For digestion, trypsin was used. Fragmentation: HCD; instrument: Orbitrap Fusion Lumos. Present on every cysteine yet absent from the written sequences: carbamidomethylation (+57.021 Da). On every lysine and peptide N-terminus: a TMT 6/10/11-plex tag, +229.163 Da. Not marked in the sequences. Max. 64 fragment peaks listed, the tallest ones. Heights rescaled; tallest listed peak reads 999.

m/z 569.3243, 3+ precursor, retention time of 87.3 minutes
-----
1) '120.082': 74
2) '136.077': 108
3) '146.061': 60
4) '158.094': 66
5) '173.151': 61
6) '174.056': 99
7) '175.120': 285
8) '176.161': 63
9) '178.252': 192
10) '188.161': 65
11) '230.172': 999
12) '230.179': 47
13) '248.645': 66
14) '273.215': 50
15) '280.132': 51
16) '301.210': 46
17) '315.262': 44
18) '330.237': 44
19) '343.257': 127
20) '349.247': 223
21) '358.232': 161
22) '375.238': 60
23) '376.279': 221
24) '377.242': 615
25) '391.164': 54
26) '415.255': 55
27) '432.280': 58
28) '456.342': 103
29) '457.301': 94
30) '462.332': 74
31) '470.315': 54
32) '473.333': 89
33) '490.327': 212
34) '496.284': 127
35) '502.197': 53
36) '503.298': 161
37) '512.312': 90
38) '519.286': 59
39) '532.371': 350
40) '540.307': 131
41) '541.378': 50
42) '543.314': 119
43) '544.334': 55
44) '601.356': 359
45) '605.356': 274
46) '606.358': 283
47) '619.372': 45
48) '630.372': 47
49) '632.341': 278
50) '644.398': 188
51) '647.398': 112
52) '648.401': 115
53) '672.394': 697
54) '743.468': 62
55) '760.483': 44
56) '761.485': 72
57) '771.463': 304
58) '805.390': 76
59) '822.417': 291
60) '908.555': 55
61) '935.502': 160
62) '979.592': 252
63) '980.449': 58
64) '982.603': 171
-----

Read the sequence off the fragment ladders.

The precursor has m/z 569.3243 and charge 3+, which gives a neutral mass of 1704.951 Da.

Start at 19.018 (water plus a proton) and follow the y series from the C-terminus:
y1 175.120: +156.102 = R
y3 375.238: +200.118 = a gap (could be L/I + S, or T + V, in either order)
y4 503.298: +128.060 = Q
y5 632.341: +129.043 = E
y6 822.417: +190.076 = W(+3.99)
y7 935.502: +113.085 = L/I
Between the last y ion and the whole peptide (MH+): 770.46 = an unread stretch

Starting from a proton (1.007), the b series reads from the N-terminus:
b1 358.232: +357.225 = Q with the terminal +229.16
b2 457.301: +99.069 = V
b3 544.334: +87.033 = S
b4 601.356: +57.022 = G
b5 672.394: +71.038 = A
b6 771.463: +99.069 = V

Result: QVSGAVLW[Trp->Kynurenin]EQ[gap 200.118]R, incomplete where a mass is shown. L stands for leucine or isoleucine, which have the same mass.

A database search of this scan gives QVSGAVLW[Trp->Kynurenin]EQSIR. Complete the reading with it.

SI accounts for the 200.118 gap (calc. 200.116).
Its calculated mass is 1704.936 Da, and the precursor gives 1704.951.

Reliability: 90%
Matched peaks: 158.094 -> y1-NH3 | 175.120 -> y1 | 230.172 -> whole tag | 330.237 -> a1 | 358.232 -> b1 | 375.238 -> y3 | 457.301 -> b2 | 503.298 -> y4 | 544.334 -> b3 | 601.356 -> b4 | 632.341 -> y5 | 644.398 -> a5 | 672.394 -> b5 | 743.468 -> a6 | 771.463 -> b6 | 805.390 -> y6-NH3 | 822.417 -> y6 | 935.502 -> y7